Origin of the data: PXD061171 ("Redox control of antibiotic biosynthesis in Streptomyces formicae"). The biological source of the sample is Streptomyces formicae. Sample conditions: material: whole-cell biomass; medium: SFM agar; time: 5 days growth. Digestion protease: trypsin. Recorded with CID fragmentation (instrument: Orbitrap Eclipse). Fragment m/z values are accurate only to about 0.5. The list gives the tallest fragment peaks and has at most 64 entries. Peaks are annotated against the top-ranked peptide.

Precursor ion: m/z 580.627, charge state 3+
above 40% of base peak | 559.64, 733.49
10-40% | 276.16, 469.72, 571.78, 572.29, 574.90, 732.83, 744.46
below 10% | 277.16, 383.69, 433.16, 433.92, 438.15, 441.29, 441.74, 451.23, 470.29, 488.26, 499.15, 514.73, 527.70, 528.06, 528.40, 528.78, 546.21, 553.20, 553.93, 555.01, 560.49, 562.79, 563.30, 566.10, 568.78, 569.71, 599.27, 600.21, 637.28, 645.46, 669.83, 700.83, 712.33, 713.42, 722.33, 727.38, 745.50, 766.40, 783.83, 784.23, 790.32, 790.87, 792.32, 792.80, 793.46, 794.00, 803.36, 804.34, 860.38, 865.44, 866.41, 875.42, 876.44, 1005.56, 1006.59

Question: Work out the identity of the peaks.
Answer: 276.16 [y(2)] | 566.10 [b(3)] | 571.78 [b(8)(2+)] | 574.90 [precursor-H2O(3+)] | 599.27 [y(5)] | 600.21 [y(5) iso1] | 637.28 [b(4)] | 712.33 [y(6)] | 713.42 [y(6) iso1] | 732.83 [b(11)(2+)] | 766.40 [b(5)] | 865.44 [b(6)] | 866.41 [b(6) iso1] | 875.42 [y(7)]

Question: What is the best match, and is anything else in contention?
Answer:
#1 [TMTpro]-GGM[Oxidation]AEVYLAHDTR (confidence 99%)

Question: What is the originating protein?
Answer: non-specific serine/threonine protein kinase (KY5_4098c, A0A291QC80), residues 20 to 32; it is shared, with other genes numbering 1.